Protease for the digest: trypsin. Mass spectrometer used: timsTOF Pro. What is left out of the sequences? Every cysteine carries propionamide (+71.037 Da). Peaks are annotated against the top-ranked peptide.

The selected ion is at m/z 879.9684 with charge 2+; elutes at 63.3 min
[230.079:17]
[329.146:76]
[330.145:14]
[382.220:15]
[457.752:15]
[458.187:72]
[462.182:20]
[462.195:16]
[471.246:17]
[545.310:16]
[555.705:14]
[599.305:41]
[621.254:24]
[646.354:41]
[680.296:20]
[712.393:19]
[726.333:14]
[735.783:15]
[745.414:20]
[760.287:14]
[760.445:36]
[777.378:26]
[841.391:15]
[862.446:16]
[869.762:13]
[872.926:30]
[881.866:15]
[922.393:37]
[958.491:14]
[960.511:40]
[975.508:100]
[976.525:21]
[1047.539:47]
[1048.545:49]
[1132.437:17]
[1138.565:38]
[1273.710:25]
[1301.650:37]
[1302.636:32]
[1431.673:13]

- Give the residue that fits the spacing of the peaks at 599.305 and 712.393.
  Here the gap is 113.088, a match for leucine or isoleucine (L/I) with its residue mass of 113.084.

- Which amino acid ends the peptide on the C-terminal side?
  Residue: arginine (R).

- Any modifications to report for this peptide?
  No modification to report.

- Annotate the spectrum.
  545.310,y4
646.354,y5 +T
745.414,y6 +V
960.511,y8 +SQ
1047.539,y9 +S
1273.710,y11 +LL
599.305,b5
712.393,b6 +L
1048.545,y9 iso1

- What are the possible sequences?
  1) VQEELLSSQVTQELR, 0.99

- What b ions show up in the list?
  b5 and b6.

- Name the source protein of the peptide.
  Apolipoprotein E (APOE, P02649), residues 65 to 79.

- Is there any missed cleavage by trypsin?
  Count: 0.